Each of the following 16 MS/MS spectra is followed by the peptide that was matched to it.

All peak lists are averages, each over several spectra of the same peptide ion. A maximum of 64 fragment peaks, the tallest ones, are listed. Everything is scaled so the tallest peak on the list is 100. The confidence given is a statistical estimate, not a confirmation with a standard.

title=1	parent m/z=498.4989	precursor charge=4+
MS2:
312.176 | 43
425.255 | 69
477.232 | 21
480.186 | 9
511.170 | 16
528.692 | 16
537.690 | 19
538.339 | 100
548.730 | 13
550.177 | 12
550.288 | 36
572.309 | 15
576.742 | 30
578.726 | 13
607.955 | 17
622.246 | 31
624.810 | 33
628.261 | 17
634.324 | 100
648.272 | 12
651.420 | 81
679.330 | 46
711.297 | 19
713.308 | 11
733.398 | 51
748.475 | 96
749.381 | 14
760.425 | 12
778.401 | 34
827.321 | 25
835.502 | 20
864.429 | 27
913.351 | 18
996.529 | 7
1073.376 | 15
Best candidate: GLC(+57.02)YLHHDC(+57.02)SPLILHR (very likely)
PTMs: carbamidomethylation on C3 and carbamidomethylation on C9; Calculated monoisotopic mass: 1989.9666 Da; Bonds covered: 7 of 15
Peak identities: 312.176 y_2+, 425.255 y_3+, 538.339 y_4+, 550.177 int HHDC(+57.02), 578.726 b_9++, 622.246 b_10++, 651.420 y_5+, 748.475 y_6+, 749.381 y_12++, 835.502 y_7+

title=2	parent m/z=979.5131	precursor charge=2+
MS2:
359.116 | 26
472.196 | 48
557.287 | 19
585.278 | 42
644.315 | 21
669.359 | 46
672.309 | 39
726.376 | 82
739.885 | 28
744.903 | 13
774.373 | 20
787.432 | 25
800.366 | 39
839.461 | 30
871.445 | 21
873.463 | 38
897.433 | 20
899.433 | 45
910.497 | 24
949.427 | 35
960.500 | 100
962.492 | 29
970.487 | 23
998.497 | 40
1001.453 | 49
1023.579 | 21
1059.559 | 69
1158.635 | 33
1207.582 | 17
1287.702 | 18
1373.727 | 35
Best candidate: GDGEILSQVVSSQADLLAR (very likely)
PTMs: none; Calculated monoisotopic mass: 1957.0116 Da; Bonds covered: 8 of 18
Peak identities: 359.116 b_4+, 472.196 b_5+, 557.287 a_6+, 585.278 b_6+, 644.315 a_7+, 672.309 b_7+, 800.366 b_8+, 871.445 a_9+, 873.463 y_8+, 899.433 b_9+, 960.500 y_9+, 970.487 parent-H2O++, 998.497 b_10+, 1059.559 y_10+, 1158.635 y_11+, 1373.727 y_13+

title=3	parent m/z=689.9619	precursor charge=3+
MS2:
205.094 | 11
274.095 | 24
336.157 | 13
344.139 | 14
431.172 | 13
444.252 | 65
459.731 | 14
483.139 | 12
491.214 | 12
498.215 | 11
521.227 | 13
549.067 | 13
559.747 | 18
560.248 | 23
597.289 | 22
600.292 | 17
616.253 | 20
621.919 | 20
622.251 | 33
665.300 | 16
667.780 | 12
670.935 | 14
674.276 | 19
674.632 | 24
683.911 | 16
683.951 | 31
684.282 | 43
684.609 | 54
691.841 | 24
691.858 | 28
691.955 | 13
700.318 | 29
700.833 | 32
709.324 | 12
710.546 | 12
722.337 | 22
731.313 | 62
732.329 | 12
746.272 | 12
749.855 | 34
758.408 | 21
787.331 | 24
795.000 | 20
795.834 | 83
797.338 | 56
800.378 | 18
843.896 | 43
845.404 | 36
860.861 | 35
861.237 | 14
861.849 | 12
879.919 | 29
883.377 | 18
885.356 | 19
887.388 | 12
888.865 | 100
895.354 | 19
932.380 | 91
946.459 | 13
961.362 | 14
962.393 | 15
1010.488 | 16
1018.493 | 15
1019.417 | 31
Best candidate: GFSGEELDDVHC(+57.02)YDPATR (very likely)
PTMs: carbamidomethylation on C12; Calculated monoisotopic mass: 2066.8640 Da; Bonds covered: 9 of 17
Peak identities: 205.094 b_2+, 274.095 int SGE, 344.139 int LDD, 444.252 y_4+, 559.747 y_9++, 560.248 y_9++ M+1, 621.919 y_16+++, 622.251 y_16+++ M+1, 670.935 y_17+++, 683.951 parent-H2O+++, 684.282 parent-NH3+++, 684.609 parent-NH3+++ M+1, 722.337 y_6+, 731.313 y_12++, 795.834 y_13++, 888.865 y_15++, 932.380 y_16++, 1019.417 y_8+

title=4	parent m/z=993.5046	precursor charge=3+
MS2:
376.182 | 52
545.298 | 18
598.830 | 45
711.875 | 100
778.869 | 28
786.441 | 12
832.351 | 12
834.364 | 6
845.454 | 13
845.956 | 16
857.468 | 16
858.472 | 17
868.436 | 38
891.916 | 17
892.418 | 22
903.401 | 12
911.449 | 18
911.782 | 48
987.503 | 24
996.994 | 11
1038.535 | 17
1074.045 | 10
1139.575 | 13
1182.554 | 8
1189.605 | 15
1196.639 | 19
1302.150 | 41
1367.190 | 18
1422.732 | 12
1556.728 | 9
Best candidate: FVEPETEAEEKPAVPEPIEAQLAAAGAGK (very likely)
PTMs: none; Calculated monoisotopic mass: 2977.4920 Da; Bonds covered: 11 of 28
Peak identities: 376.182 b_3+, 545.298 y_7+, 598.830 y_13++, 711.875 y_15++, 778.869 b_14++, 786.441 y_9+, 832.351 b_7+, 845.454 y_18++, 845.956 y_18++ M+1, 857.468 y_10+, 868.436 y_26+++, 891.916 b_16++, 892.418 b_16++ M+1, 903.401 b_8+, 911.449 y_27+++, 911.782 y_27+++ M+1, 987.503 parent-H2O+++, 996.994 b_18++, 1038.535 y_21++, 1074.045 y_22++, 1196.639 y_13+, 1302.150 y_26++, 1422.732 y_15+, 1556.728 b_14+

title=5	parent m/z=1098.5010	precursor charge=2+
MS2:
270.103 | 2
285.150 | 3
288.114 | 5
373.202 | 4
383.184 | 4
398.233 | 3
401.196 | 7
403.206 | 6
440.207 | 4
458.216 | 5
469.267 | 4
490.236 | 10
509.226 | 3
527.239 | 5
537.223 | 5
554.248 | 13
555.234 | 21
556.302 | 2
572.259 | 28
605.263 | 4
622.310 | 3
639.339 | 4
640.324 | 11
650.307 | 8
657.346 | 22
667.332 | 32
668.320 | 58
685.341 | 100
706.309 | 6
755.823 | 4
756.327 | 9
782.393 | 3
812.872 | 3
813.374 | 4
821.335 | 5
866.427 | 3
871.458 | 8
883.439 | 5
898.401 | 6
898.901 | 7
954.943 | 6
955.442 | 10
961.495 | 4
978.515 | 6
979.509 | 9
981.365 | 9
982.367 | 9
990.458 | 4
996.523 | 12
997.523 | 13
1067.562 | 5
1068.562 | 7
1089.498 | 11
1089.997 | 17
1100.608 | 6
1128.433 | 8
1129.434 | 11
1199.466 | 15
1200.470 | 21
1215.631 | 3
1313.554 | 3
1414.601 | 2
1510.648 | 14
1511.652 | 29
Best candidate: ESALGN(+0.98)IPTIAFC(+57.02)DTDSPMR (near certain)
PTMs: deamidation on N6 and carbamidomethylation on C13; Calculated monoisotopic mass: 2194.9875 Da; Bonds covered: 13 of 19
Peak identities: 270.103 b_3-H2O+, 288.114 b_3+, 373.202 a_4+, 383.184 b_4-H2O+, 401.196 b_4+, 403.206 y_3+, 440.207 b_5-H2O+, 458.216 b_5+, 490.236 y_4+, 555.234 b_6-H2O+, 605.263 y_5+, 668.320 b_7-H2O+, 706.309 y_6+, 755.823 y_13++, 821.335 y_7+, 866.427 b_9-H2O+, 898.401 y_16++, 898.901 y_16++ M+1, 954.943 y_17++, 955.442 y_17++ M+1, 979.509 b_10-H2O+, 981.365 y_8+, 982.367 y_8+ M+1, 990.458 y_18++, 997.523 b_10+, 1068.562 b_11+, 1089.498 parent-H2O++, 1089.997 parent-NH3++, 1128.433 y_9+, 1129.434 y_9+ M+1, 1199.466 y_10+, 1200.470 y_10+ M+1, 1215.631 b_12+, 1510.648 y_13+

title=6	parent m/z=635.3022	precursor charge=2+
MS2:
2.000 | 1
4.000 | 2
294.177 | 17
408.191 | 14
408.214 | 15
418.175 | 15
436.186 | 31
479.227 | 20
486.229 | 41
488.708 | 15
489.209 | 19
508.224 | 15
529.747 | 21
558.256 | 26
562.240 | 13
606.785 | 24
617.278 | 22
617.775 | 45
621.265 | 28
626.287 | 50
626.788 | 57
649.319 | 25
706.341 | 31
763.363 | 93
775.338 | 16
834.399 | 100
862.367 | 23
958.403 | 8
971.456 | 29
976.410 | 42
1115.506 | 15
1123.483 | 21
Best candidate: GPGSHAGGPGSNFK (near certain)
PTMs: none; Calculated monoisotopic mass: 1268.5898 Da; Bonds covered: 12 of 13
Peak identities: 294.177 y_2+, 408.191 a_5+, 408.214 y_3+, 418.175 b_5-H2O+, 436.186 b_5+, 486.229 y_10++, 488.708 b_12++, 489.209 b_6-H2O+, 529.747 y_11++, 558.256 y_12++, 562.240 b_13++, 606.785 y_13++, 621.265 b_8+, 626.287 parent-H2O++, 626.788 parent-H2O++ M+1, 649.319 y_6+, 706.341 y_7+, 763.363 y_8+, 775.338 b_10+, 834.399 y_9+, 862.367 b_11+, 958.403 b_12-H2O+, 971.456 y_10+, 976.410 b_12+, 1115.506 y_12+, 1123.483 b_13+

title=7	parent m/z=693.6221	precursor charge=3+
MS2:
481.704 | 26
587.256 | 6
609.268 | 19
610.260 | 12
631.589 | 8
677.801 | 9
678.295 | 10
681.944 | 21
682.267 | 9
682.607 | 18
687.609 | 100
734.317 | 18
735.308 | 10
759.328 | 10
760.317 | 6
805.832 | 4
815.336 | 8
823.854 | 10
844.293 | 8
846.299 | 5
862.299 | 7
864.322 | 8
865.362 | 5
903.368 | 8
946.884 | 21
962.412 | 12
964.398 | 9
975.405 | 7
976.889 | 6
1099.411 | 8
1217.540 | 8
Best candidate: EGSC(+57.02)QYHPSAPMFHDGMK (near certain)
PTMs: carbamidomethylation on C4; Calculated monoisotopic mass: 2077.8445 Da; Bonds covered: 11 of 17
Peak identities: 481.704 y_8++, 587.256 y_5+, 609.268 y_11++, 631.589 y_16+++, 677.801 y_12++, 678.295 y_12++ M+1, 687.609 parent-H2O+++, 734.317 y_6+, 735.308 y_6+ M+1, 759.328 y_13++, 815.336 b_14++, 844.293 b_7-H2O+, 862.299 b_7+, 864.322 b_15-NH3++, 865.362 y_7+, 903.368 y_15++, 946.884 y_16++, 962.412 y_8+, 975.405 y_17++, 1099.411 b_10-H2O+, 1217.540 y_11+

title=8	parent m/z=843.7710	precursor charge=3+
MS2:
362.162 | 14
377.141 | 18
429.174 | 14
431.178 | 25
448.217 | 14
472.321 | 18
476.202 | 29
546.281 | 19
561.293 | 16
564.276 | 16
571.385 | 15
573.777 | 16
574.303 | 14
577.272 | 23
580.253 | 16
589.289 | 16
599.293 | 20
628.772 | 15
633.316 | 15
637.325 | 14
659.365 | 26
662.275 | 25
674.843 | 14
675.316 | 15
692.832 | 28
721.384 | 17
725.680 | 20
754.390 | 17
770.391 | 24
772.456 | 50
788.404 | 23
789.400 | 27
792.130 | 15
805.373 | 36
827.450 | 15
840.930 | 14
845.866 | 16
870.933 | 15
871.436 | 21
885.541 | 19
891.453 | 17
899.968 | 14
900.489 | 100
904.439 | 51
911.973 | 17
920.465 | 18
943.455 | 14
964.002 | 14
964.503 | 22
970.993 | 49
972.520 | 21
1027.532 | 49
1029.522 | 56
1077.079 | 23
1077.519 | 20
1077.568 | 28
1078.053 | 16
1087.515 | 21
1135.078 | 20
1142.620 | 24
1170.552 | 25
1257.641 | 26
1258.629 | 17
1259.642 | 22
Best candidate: GGFDVLTVYHPDDEVINSVIIAR (very likely)
PTMs: none; Calculated monoisotopic mass: 2528.2911 Da; Bonds covered: 9 of 22
Peak identities: 362.162 int FDV, 377.141 b_4+, 448.217 a_5+, 472.321 y_4+, 476.202 b_5+, 561.293 a_6+, 571.385 y_5+, 589.289 b_6+, 772.456 y_7+, 789.400 b_8+, 870.933 y_15++, 871.436 y_15++ M+1, 885.541 y_8+, 911.973 y_16-NH3++, 920.465 y_16++, 970.993 y_17++, 1027.532 y_18++, 1077.079 y_19++, 1077.519 b_20-NH3++, 1077.568 y_19++ M+1, 1078.053 y_19++ M+2

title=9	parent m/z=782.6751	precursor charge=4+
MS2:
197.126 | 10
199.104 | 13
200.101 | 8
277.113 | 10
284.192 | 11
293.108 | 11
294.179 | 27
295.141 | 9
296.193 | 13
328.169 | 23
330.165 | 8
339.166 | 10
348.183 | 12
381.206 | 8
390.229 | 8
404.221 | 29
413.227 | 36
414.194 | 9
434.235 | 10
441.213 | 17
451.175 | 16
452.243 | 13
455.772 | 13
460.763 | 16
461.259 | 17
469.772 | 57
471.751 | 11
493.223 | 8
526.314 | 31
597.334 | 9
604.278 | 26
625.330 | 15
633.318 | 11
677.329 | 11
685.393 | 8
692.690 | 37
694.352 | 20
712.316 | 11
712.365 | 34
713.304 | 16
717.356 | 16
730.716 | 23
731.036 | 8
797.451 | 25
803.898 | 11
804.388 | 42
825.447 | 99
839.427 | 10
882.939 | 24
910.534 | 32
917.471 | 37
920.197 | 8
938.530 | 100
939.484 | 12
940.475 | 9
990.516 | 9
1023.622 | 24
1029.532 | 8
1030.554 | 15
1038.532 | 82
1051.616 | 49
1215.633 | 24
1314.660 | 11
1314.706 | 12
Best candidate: GNRPSLSLLLPTLSAYEVGQ(+0.98)LLSIYEHR (very likely)
PTMs: deamidation on Q20; Calculated monoisotopic mass: 3126.6713 Da; Bonds covered: 12 of 27
Peak identities: 199.104 int PT, 293.108 int YE, 328.169 b_3+, 404.221 b_8-H2O++, 413.227 b_8++, 441.213 y_3+, 451.175 int SAYE, 460.763 b_9-H2O++, 461.259 b_9-NH3++, 469.772 b_9++, 493.223 int SIYE, 526.314 b_10++, 597.334 a_6+, 604.278 y_4+, 625.330 b_6+, 633.318 int PTLSAY, 694.352 b_7-H2O+, 712.365 b_7+, 717.356 y_5+, 730.716 y_19+++, 797.451 a_8+, 804.388 y_6+, 825.447 b_8+, 910.534 a_9+, 917.471 y_7+, 938.530 b_9+, 1023.622 a_10+, 1030.554 y_8+, 1051.616 b_10+

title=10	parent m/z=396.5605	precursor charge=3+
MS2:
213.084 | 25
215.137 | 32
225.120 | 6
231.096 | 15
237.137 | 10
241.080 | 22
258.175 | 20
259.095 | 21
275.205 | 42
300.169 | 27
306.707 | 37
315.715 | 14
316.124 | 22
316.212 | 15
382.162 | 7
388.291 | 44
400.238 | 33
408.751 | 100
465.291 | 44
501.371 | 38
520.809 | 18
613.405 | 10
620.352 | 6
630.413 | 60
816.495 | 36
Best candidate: EELWELLKK (near certain)
PTMs: none; Calculated monoisotopic mass: 1186.6598 Da; Bonds covered: 6 of 8
Peak identities: 231.096 a_2+, 241.080 b_2-H2O+, 258.175 y_2-NH3+, 259.095 b_2+, 275.205 y_2+, 300.169 int LW, 306.707 y_5-H2O++, 315.715 y_5++, 316.124 int WE, 388.291 y_3+, 400.238 y_6-NH3++, 408.751 y_6++, 465.291 y_7++, 501.371 y_4+, 520.809 y_8-H2O++, 613.405 y_5-NH3+, 630.413 y_5+, 816.495 y_6+

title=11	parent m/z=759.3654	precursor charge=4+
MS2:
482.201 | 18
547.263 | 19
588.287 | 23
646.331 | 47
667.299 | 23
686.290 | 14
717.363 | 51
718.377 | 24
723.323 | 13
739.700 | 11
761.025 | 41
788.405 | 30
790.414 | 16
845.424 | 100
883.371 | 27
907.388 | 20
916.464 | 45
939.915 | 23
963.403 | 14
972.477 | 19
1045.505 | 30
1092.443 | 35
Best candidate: GLHFAC(+57.02)GYGELQC(+57.02)AQALLEAGAAVDAVDK (very likely)
PTMs: carbamidomethylation on C6 and carbamidomethylation on C13; Calculated monoisotopic mass: 3033.4324 Da; Bonds covered: 11 of 28
Peak identities: 482.201 b_9++, 547.263 y_5+, 646.331 y_6+, 667.299 b_12++, 686.290 b_6+, 717.363 y_7+, 718.377 y_7+ M+1, 788.405 y_8+, 845.424 y_9+, 916.464 y_10+, 963.403 b_9+, 1045.505 y_11+, 1092.443 b_10+

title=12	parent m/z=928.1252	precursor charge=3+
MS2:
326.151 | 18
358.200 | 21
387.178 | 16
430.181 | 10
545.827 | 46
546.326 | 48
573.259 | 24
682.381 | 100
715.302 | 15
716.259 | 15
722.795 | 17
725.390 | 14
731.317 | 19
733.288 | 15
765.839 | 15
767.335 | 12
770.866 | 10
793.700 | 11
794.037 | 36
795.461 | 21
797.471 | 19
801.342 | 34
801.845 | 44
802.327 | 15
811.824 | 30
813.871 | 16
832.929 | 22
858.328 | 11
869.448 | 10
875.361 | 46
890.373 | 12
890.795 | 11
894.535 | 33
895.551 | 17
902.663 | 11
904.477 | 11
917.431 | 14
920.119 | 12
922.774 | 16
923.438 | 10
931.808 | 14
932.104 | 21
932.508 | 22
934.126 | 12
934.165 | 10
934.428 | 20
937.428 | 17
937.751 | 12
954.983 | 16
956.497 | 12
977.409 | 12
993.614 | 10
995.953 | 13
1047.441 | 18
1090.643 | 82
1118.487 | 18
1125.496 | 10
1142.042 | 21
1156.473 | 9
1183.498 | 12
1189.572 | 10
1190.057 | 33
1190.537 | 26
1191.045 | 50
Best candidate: GATNTQC(+57.02)AATAANTQC(+57.02)APVVLPVQPNK (very likely)
PTMs: carbamidomethylation on C7 and carbamidomethylation on C16; Calculated monoisotopic mass: 2781.3538 Da; Bonds covered: 12 of 26
Peak identities: 326.151 b_4-H2O+, 358.200 y_3+, 545.827 y_10++, 546.326 y_10++ M+1, 573.259 b_6+, 682.381 y_6+, 716.259 b_7-NH3+, 725.390 y_13++, 733.288 b_7+, 795.461 y_7+, 832.929 y_15++, 858.328 b_9-NH3+, 875.361 b_9+, 894.535 y_8+, 895.551 y_8+ M+1, 993.614 y_9+, 1047.441 b_11+, 1090.643 y_10+, 1118.487 b_12+

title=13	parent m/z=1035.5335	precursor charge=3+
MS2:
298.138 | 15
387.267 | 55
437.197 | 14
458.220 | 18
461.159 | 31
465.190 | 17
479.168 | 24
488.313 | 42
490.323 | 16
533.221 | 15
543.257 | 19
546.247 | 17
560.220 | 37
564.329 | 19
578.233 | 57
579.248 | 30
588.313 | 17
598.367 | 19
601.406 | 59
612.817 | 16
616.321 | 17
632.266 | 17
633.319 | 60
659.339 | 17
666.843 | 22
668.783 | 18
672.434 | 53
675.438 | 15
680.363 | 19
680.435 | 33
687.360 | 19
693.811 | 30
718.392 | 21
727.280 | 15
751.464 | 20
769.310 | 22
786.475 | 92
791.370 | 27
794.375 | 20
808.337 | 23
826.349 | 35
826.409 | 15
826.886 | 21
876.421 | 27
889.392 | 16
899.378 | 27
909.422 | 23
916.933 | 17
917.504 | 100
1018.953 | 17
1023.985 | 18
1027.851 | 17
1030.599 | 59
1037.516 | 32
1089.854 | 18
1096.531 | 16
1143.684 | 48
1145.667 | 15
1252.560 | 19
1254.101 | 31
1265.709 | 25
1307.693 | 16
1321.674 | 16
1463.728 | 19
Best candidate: EDSFVFTVETTGAITAYELIMNAITVLR (very likely)
PTMs: none; Calculated monoisotopic mass: 3103.5788 Da; Bonds covered: 12 of 27
Peak identities: 387.267 y_3+, 461.159 b_4-H2O+, 465.190 int TAYE, 479.168 b_4+, 488.313 y_4+, 560.220 b_5-H2O+, 578.233 b_5+, 601.406 y_5+, 672.434 y_6+, 718.392 y_12++, 786.475 y_7+, 808.337 b_7-H2O+, 826.349 b_7+, 917.504 y_8+, 1030.599 y_9+, 1143.684 y_10+

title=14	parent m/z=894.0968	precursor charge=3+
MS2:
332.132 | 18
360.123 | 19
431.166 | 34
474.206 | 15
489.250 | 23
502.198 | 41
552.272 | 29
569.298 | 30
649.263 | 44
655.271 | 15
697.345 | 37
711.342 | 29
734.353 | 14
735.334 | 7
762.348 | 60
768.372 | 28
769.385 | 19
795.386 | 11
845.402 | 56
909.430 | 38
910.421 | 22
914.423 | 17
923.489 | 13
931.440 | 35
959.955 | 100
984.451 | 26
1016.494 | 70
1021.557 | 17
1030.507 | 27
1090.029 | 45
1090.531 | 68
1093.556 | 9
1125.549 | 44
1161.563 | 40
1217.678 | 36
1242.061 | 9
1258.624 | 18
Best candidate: GAAC(+57.02)AAFLTQTC(+57.02)AVDIVYAHAWAGR (near certain)
PTMs: carbamidomethylation on C4 and carbamidomethylation on C12; Calculated monoisotopic mass: 2679.2686 Da; Bonds covered: 13 of 24
Peak identities: 332.132 a_4+, 360.123 b_4+, 431.166 b_5+, 474.206 a_6+, 489.250 y_4+, 502.198 b_6+, 649.263 b_7+, 697.345 y_6+, 734.353 a_8+, 762.348 b_8+, 768.372 y_7+, 769.385 y_7+ M+1, 845.402 y_15++, 909.430 y_16++, 914.423 y_8-NH3+, 931.440 y_8+, 959.955 y_17++, 1016.494 y_18++, 1030.507 y_9+, 1090.029 y_19++, 1090.531 y_19++ M+1, 1125.549 y_20++, 1258.624 y_11+

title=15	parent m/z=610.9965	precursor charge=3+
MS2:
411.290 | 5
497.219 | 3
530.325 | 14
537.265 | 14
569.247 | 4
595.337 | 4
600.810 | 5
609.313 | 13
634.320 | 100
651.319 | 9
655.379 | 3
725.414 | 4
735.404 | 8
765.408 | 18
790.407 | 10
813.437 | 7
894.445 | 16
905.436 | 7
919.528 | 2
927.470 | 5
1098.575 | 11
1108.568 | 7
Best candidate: FLAVVPEGLDGVPFTNR (very likely)
PTMs: none; Calculated monoisotopic mass: 1829.9676 Da; Bonds covered: 7 of 16
Peak identities: 530.325 b_5+, 537.265 y_4+, 569.247 int PEGLDG, 634.320 y_5+, 651.319 y_12++, 790.407 y_7+, 813.437 b_8+, 905.436 y_8+, 1098.575 b_11+

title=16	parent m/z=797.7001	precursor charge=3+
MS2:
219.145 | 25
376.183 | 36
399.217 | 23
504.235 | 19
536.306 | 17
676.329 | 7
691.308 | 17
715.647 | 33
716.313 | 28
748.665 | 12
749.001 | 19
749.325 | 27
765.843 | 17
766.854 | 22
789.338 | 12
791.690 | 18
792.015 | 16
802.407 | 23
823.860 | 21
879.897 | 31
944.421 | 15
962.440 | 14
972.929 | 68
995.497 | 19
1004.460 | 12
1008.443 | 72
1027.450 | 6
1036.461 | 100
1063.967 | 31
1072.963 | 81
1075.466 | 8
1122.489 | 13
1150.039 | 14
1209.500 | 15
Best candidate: FVEAGELDHALSC(+57.02)C(+57.02)HEIFTR (near certain)
PTMs: carbamidomethylation on C13 and carbamidomethylation on C14; Calculated monoisotopic mass: 2390.0784 Da; Bonds covered: 11 of 19
Peak identities: 219.145 a_2+, 376.183 b_3+, 504.235 b_5+, 536.306 y_4+, 715.647 y_18+++, 748.665 y_19+++, 749.001 y_19+++ M+1, 749.325 y_19+++ M+2, 765.843 y_12++, 791.690 parent-H2O+++, 792.015 parent-NH3+++, 802.407 y_6+, 879.897 y_14++, 944.421 y_15++, 962.440 y_7+, 972.929 y_16++, 1008.443 y_17++, 1063.967 y_18-H2O++, 1072.963 y_18++, 1209.500 y_9+

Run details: Sample organism: Zea mays. Fragmentation used: CID.